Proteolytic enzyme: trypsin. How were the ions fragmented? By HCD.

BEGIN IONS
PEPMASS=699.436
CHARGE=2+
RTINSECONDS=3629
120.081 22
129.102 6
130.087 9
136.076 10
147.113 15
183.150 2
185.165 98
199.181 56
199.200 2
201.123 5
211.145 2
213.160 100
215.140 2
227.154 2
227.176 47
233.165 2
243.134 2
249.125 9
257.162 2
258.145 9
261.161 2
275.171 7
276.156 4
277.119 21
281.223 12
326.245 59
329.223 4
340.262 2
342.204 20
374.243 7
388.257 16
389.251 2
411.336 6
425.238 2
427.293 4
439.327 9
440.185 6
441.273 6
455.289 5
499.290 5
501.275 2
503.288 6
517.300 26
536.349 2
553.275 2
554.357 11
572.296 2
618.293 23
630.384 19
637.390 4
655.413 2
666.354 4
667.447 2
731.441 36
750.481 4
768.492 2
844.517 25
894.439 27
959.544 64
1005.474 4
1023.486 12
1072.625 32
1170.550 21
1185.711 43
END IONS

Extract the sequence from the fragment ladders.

With m/z 699.436 and charge 2+, the precursor has a neutral mass of 1396.857 Da.

y series read C-terminus first; origin at water plus a proton (19.018):
y1 147.113: +128.095 = K
y2 275.171: +128.058 = Q
y3 388.257: +113.086 = L/I
y4 517.300: +129.043 = E
y5 630.384: +113.084 = L/I
y7 844.517: +214.133 = a gap that fits L/I + T (order open)
y8 959.544: +115.027 = D
y9 1072.625: +113.081 = L/I
y10 1185.711: +113.086 = L/I
From the final y ion to the full peptide (MH+): 212.15 = a gap that fits L/I + V (order open)

Beginning at a proton (1.007), read the b ions from the N-terminus:
b2 213.160: +212.153 = a gap that fits L/I + V (order open)
b3 326.245: +113.085 = L/I
b4 439.327: +113.082 = L/I
b5 554.357: +115.030 = D
b6 667.447: +113.090 = L/I
b7 768.492: +101.045 = T

These steps get as far as (212.153 Da)LLDLTLELQK, leaving the gaps open. Leu and Ile weigh the same, so both are written L.

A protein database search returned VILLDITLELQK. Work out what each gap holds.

212.153 = VI (calculated 212.152)
Its calculated mass is 1396.854 Da, and the precursor gives 1396.857.

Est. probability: 0.99
Peak labels:
129.10  y1-H2O
130.09  y1-NH3
147.11  y1
185.17  a2
199.18  internal-IL-CO
213.16  b2
215.14  internal-IT
227.18  internal-IL
243.13  internal-LE
257.16  y2-H2O
258.15  y2-NH3
275.17  y2
326.25  b3
340.26  internal-ILL
342.20  internal-LLD
388.26  y3
411.34  a4
439.33  b4
455.29  internal-ILLD
499.29  y4-H2O
517.30  y4
536.35  b5-H2O
554.36  b5
630.38  y5
667.45  b6
750.48  b7-H2O
768.49  b7
844.52  y7
959.54  y8
1072.63  y9
1185.71  y10